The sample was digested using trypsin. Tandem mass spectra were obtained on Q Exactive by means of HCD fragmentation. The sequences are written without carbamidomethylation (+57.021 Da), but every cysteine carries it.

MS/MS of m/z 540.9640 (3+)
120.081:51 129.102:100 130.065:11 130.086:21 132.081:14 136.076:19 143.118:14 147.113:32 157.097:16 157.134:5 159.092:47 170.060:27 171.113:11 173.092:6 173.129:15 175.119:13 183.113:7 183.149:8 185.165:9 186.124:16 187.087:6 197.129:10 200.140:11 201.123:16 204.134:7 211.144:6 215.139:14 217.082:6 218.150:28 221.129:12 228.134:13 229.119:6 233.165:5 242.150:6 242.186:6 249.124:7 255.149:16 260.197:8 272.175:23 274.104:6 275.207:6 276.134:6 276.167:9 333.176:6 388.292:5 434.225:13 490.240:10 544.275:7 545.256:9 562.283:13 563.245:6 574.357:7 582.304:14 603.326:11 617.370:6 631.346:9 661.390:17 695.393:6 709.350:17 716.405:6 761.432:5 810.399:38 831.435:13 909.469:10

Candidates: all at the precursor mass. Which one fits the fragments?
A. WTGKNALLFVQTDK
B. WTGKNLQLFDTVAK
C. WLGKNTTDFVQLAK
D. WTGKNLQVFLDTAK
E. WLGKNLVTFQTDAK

Choice E, WLGKNLVTFQTDAK. Totals of matched b and y ions: 1 for A, 2 for B, 2 for C, 3 for D and 8 for E.

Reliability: 99%
Fragment annotation:
- immonium F, 120.081
- y1-H2O, 129.102
- y1-NH3, 130.086
- y1, 147.113
- immonium W, 159.092
- y2-H2O, 200.140
- y2-NH3, 201.123
- y2, 218.150
- a2, 272.175
- y3, 333.176
- y4, 434.225
- y5-H2O, 544.275
- y5-NH3, 545.256
- y5, 562.283
- b5-NH3, 582.304
- b6-NH3, 695.393
- y6, 709.350
- y7, 810.399
- y8, 909.469